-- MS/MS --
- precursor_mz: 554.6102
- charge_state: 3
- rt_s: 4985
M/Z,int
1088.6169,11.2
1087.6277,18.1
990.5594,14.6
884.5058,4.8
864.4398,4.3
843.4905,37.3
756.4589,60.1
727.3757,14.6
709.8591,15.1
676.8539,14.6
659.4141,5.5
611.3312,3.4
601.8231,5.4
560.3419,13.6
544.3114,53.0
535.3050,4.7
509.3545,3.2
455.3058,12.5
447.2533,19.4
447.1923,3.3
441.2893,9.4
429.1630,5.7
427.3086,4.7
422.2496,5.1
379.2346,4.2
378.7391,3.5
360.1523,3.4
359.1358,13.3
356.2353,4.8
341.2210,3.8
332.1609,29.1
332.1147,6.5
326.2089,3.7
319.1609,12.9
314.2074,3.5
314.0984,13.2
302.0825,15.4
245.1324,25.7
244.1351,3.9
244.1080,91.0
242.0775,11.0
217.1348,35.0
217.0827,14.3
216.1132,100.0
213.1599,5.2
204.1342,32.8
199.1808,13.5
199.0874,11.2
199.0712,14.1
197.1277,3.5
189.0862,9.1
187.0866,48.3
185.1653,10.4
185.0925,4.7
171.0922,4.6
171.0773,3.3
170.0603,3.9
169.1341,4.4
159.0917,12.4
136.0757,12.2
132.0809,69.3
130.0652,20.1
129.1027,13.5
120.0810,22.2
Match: GWDTDPFSPVIKDGK
Probability correct: 0.99
Other contenders: none in contention
PTMs: none; Molecular formula: C76H112N18O24; Error: -0.6 ppm; Matched intensity: 62%; Cleavages seen: 12 of 14; Protein: Dipeptidase PepV (BSQ49_08040, A0A3Q8CKJ9); Location: 96-110; Observed mass: 1660.809 Da; Order not shown by the fragments: G1-W2, G14-K15
Fragment matches: y(2) +GK 204.1342; y(3) +D 319.1609; y(4) +K 447.2533; y(5) +I 560.3419; y(6) +V 659.4141; y(7) +P 756.4589; y(7)^2+ 378.7391; y(8) +S 843.4905; y(8)^2+ 422.2496; y(9) +F 990.5594; y(10) +P 1087.6277; y(10)^2+ 544.3114; y(11)^2+ +D 601.8231; y(13)^2+ +DT 709.8591; b(2) +GW 244.1080; b(3) +D 359.1358; y(1)-H2O 129.1027; y(10)-H2O^2+ 535.3050; a(2) 216.1132; internal PV-CO 169.1341; internal SP 185.0925; internal VI-CO 185.1653; internal DT-CO 189.0862; internal PV 197.1277; internal DT-H2O 199.0712; internal VI 213.1599; internal DT 217.0827; internal PFS 332.1609; internal DPF 360.1523; internal DTDP 429.1630; immonium F 120.0810; immonium W 159.0917

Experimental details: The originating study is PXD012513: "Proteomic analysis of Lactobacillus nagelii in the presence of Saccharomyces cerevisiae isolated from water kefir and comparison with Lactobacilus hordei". The enzyme used for digestion was trypsin. MS/MS on Q Exactive HF, fragmentation by HCD.